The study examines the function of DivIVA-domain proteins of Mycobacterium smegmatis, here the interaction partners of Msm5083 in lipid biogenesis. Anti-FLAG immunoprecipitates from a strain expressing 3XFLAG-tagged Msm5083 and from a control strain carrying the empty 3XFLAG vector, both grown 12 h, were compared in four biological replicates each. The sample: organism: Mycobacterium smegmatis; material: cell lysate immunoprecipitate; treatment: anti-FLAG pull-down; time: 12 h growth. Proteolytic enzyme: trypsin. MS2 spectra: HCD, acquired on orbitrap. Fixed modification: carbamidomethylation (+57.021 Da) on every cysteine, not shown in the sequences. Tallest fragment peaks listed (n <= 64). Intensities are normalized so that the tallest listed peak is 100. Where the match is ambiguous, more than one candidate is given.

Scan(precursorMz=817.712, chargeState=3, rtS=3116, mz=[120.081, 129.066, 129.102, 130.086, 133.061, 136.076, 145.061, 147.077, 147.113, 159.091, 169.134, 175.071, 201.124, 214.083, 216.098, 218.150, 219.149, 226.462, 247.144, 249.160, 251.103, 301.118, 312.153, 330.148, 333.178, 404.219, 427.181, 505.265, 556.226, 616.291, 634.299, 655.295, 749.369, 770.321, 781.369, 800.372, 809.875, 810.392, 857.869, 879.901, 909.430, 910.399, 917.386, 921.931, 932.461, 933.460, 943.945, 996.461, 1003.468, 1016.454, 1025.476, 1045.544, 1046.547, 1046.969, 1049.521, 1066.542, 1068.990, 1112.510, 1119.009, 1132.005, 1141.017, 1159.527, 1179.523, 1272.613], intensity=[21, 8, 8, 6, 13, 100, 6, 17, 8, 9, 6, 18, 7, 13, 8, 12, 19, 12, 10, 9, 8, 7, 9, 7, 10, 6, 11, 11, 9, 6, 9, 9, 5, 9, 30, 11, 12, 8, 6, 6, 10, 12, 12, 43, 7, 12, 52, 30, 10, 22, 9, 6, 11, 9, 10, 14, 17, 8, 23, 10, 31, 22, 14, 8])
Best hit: FVDPVDDEVYLYSQFETADAK (99%)
Monoisotopic mass: 2450.1166 Da; Share of listed intensity explained: 48%; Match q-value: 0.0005
Fragment assignments:
- y1, 147.113
- y2, 218.150
- y3, 333.178
- y4, 404.219
- y5, 505.265
- y6, 634.299
- y7, 781.369
- y8, 909.430
- y9, 996.461
- y10, 1159.527
- y11, 1272.613
- b2, 247.144
- b8, 917.386
- b9, 1016.454
- b10, 1179.523
- y1-H2O, 129.102
- y1-NH3, 130.086
- y2-NH3, 201.124
- y6-H2O, 616.291
- a2, 219.149
- internal SQ, 216.098
- internal YS, 251.103
- internal VDP, 312.153
- internal DPVD, 427.181
- internal PVDDE, 556.226
- internal PVDDEV, 655.295
- immonium F, 120.081
- immonium Y, 136.076